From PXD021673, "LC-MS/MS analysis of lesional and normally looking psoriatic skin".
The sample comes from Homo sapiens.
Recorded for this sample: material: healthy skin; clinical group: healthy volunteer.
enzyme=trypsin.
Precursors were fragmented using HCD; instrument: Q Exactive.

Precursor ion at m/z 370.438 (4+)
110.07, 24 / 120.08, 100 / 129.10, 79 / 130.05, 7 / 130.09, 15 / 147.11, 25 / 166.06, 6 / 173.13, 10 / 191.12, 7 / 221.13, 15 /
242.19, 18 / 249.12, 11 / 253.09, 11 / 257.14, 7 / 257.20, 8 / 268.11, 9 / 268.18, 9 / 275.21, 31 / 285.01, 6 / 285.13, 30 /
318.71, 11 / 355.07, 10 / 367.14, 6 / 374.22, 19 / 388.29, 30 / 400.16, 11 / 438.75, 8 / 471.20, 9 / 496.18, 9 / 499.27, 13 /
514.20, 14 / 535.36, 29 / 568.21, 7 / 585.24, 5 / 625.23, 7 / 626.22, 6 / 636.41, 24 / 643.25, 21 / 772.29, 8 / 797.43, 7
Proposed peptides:
  AFHDNEETFLKK: very strong
Calculated monoisotopic mass: 1477.7201 Da
Intensity explained: 84%
Cleavages seen: 7 of 11
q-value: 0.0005
From protein: Albumin (ALB, P02768)
Species: Homo sapiens
Neutral mass: 1477.723 Da
Specificity: one end was not made by the enzyme
Peak labels:
110.07, 24 imm. H / 120.08, 100 imm. F / 129.10, 79 y1-H2O / 130.05, 7 ? / 130.09, 15 y1-NH3 / 147.11, 25 y1 / 166.06, 6 ? / 173.13, 10 ? / 191.12, 7 a2 / 221.13, 15 internal-TF-CO /
242.19, 18 internal-LK / 249.12, 11 internal-TF / 253.09, 11 internal-HD / 257.14, 7 internal-FH-CO / 257.20, 8 y2-H2O / 268.11, 9 ? / 268.18, 9 y4(2+) / 275.21, 31 y2 / 285.01, 6 ? / 285.13, 30 internal-FH /
318.71, 11 y5(2+) / 355.07, 10 ? / 367.14, 6 internal-HDN / 374.22, 19 y6-H2O(2+) / 388.29, 30 y3 / 400.16, 11 internal-FHD / 438.75, 8 y7-H2O(2+) / 471.20, 9 b4 / 496.18, 9 internal-HDNE / 499.27, 13 ? /
514.20, 14 internal-FHDN / 535.36, 29 y4 / 568.21, 7 b5-NH3 / 585.24, 5 b5 / 625.23, 7 ? / 626.22, 6 ? / 636.41, 24 y5 / 643.25, 21 ? / 772.29, 8 ? / 797.43, 7 ?